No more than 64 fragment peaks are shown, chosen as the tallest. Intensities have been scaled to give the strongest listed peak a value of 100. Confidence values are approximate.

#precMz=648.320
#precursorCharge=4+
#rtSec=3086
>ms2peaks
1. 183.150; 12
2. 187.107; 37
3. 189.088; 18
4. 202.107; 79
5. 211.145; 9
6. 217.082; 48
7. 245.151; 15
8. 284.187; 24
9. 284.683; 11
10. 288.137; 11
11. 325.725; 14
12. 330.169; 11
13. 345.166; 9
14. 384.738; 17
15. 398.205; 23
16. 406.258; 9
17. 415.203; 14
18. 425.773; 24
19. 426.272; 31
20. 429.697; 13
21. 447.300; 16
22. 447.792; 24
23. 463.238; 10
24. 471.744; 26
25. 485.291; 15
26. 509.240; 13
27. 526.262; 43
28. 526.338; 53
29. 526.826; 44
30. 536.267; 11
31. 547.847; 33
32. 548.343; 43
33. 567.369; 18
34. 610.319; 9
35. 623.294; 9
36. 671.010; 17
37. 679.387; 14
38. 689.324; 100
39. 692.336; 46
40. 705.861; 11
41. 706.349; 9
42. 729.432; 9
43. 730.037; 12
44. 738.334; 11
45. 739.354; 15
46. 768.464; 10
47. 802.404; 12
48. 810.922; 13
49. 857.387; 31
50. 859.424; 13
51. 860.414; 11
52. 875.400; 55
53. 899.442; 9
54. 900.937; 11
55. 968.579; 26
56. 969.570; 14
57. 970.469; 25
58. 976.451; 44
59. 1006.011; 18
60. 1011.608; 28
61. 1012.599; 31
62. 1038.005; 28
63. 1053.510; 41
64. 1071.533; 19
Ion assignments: 463.238 y3, 610.319 y4, 739.354 y5, 859.424 y13++, 1038.005 y16++, 692.336 y16+++, 730.037 y17+++, 187.107 b2
Possible peptides: {"SVSELPIM(+15.99)HQDWLNGKEFKC(+57.02)R": "90%"}
PTMs: oxidation on M8 and carbamidomethylation on C20 | Bond coverage: 7 of 20 | Neutral mass: 2589.251 Da

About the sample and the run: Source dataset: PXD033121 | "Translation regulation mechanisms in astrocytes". In terms of species, the sample is from Mus musculus. Protein cleavage by trypsin. Instrument used: Q Exactive HF. Fragmentation used: HCD.